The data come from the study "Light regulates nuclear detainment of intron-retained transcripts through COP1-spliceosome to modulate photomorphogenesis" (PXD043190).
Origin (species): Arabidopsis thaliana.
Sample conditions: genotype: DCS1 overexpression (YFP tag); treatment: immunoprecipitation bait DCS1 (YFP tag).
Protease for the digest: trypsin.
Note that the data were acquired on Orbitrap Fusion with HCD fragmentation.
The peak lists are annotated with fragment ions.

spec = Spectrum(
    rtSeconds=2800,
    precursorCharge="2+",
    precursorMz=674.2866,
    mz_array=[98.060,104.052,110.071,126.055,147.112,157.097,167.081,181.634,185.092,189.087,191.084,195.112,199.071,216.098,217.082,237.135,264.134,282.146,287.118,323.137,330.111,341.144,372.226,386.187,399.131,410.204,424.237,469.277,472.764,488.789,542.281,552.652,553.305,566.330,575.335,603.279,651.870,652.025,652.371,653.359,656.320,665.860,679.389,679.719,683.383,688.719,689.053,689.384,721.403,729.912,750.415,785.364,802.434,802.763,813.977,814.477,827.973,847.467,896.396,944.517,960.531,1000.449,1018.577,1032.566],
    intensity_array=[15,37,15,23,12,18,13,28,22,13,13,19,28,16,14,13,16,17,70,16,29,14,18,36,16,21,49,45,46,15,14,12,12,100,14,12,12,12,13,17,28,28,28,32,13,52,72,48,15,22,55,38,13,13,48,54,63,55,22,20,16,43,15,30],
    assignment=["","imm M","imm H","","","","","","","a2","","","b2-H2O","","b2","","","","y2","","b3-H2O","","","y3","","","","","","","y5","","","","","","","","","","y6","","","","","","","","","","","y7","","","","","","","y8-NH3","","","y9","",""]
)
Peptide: ESMSQENGVVHM, 0.99
Molecular formula: C53H86N16O21S2
Calculated monoisotopic mass: 1346.5595 Da
Precursor error: -0.6 ppm
Backbone bonds with an ion: 7 of 11
Neutral mass: 1346.559 Da
Specificity: one end was not made by the enzyme
Order taken from the database: E1-S2, S4-Q5, G8-V9, H11-M12